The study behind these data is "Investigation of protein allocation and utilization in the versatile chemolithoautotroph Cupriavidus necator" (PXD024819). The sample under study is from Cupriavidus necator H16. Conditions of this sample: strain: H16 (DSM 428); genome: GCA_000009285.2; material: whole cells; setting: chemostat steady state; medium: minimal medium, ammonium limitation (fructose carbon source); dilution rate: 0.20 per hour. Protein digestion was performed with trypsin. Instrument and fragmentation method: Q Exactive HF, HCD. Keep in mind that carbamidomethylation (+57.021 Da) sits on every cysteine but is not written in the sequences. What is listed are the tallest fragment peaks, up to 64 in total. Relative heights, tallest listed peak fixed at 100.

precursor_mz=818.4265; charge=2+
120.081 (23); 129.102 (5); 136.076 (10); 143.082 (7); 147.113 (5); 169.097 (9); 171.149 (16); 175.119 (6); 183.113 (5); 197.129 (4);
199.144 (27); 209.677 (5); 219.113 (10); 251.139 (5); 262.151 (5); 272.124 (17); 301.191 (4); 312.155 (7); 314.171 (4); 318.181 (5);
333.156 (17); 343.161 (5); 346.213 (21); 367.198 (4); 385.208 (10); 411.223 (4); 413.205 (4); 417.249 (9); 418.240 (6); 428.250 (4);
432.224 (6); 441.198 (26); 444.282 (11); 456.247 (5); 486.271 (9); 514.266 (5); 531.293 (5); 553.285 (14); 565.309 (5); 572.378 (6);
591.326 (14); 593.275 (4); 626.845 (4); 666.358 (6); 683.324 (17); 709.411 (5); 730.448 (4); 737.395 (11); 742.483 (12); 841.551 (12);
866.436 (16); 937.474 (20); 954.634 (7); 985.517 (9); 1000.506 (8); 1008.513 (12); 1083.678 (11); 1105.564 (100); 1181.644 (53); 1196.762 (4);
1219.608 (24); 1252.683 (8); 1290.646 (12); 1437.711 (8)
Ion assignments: 175.119 [y1], 262.151 [y2], 418.240 [y4], 565.309 [y5], 666.358 [y6], 737.395 [y7], 866.436 [y8], 937.474 [y9], 1008.513 [y10], 1105.564 [y11], 553.285 [y11++], 1219.608 [y12], 1290.646 [y13], 1437.711 [y14], 199.144 [b2], 346.213 [b3], 417.249 [b4], 531.293 [b5], 514.266 [b5-NH3], 171.149 [a2], 143.082 [internal AA], 169.097 [internal PA], 219.113 [internal FA], 272.124 [internal AAE], 318.181 [internal VFA], 333.156 [internal FAN], 343.161 [internal AAEA], 432.224 [internal VFAN], 120.081 [immonium F]
Candidate peptides:
- VVFANPAAEATFGVSR (prob. 0.99)
Precursor error: -2.0 ppm | Intensity explained: 58% | Backbone bonds with an ion: 13 of 15 | From protein: Sensory histidine kinase/phosphatase NtrB (ntrB, Q0K992) | Observed mass: 1634.838 Da